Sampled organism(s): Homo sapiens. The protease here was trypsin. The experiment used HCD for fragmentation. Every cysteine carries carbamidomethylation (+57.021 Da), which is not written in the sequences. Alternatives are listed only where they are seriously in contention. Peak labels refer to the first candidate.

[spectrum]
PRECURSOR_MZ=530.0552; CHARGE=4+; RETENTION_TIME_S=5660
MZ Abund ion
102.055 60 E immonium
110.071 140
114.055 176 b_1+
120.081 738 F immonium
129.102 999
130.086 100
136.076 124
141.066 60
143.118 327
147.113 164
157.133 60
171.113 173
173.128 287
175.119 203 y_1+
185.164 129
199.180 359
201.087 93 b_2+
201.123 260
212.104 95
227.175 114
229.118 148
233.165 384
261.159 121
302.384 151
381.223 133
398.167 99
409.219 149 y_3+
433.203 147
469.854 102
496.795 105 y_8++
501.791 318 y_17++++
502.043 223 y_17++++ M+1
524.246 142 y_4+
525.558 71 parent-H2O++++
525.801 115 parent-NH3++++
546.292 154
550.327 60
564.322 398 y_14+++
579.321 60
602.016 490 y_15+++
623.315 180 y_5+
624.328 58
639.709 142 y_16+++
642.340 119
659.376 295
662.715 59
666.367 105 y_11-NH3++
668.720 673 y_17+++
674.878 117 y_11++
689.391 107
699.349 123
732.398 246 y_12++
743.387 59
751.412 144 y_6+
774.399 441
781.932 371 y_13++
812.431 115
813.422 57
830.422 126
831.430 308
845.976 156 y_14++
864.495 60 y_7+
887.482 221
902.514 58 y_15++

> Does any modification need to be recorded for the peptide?
Yes. Modification list: acetylation on the N-terminus.

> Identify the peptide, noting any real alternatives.
[Acetyl]-ASLLKVDQEVKLKVDSFR
Assignment confidence: very high, 99%